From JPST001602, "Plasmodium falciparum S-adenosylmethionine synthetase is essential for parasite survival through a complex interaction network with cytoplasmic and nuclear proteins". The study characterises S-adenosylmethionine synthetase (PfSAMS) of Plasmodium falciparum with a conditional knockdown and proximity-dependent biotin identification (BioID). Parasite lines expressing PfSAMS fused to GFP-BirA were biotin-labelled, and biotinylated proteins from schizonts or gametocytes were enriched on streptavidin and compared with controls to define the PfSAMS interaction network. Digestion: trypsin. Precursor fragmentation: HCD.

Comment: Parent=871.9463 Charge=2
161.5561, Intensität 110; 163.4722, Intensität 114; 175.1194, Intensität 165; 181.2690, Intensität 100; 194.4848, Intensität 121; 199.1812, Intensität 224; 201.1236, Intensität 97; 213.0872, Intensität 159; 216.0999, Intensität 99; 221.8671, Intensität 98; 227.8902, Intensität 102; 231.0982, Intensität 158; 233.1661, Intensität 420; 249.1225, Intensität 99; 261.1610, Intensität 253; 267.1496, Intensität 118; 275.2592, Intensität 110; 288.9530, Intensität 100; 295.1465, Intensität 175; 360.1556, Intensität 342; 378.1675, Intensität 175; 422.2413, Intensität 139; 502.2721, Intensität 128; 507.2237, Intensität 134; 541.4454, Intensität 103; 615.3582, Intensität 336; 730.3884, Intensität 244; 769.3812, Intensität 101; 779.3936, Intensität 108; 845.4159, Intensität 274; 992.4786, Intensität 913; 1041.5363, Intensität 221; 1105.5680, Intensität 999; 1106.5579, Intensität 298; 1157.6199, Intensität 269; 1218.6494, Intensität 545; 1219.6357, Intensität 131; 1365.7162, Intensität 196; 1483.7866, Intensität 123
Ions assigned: 175.12: y1 +R; 502.27: y4 +VNN; 615.36: y5 +I; 730.39: y6 +D; 845.42: y7 +D; 992.48: y8 +F; 1105.57: y9 +L; 1218.65: y10 +L; 1365.72: y11 +F; 231.10: b2 +ET; 378.17: b3 +F; 213.09: b2-H2O; 360.16: b3-H2O; 507.22: b4-H2O; 233.17: int. FL-CO; 249.12: int. TF; 261.16: int. FL; 267.15: int. FF-CO; 295.15: int. FF
Assignment: ETFFLLFDDIVNNR, probability 99%
Modifications: none; Precursor error: +6.0 ppm; Intensity explained: 68%; Cleavages seen: 10 of 13